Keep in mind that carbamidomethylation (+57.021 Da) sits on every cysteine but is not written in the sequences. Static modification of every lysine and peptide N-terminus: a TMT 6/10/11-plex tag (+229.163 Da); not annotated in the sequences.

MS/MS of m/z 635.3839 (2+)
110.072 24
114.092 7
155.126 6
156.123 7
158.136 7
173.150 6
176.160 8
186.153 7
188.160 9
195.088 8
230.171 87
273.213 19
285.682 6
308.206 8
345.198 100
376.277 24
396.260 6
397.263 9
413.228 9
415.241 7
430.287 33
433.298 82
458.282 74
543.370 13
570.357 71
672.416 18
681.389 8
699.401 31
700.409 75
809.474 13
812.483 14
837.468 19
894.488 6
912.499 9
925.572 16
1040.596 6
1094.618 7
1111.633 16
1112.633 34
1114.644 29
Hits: {"DLLEHGK": "high, 99%"}
Elemental formula: C51[13C]8H98N12[15N]2O16
Calculated monoisotopic mass: 1268.7494 Da
Precursor mass error: +3.0 ppm
Matched intensity: 76%
Cleavages seen: 6 of 6
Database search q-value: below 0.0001
Protein: Junctional sarcoplasmic reticulum protein 1 (Jsrp1, Q3MI48)
Taxon: Mus musculus
Observed mass: 1268.753 Da
Explained peaks:
* 110.07 = immonium H
* 195.09 = int HG
* 230.17 = whole tag
* 345.20 = b1
* 376.28 = y1
* 430.29 = a2
* 433.30 = y2
* 458.28 = b2
* 543.37 = a3
* 570.36 = y3
* 672.42 = a4
* 681.39 = y4-H2O
* 699.40 = y4
* 700.41 = b4
* 809.47 = a5
* 812.48 = y5
* 837.47 = b5
* 894.49 = b6
* 925.57 = y6

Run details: Sample species: Mus musculus. The digestion used trypsin. Recorded on Q Exactive HF.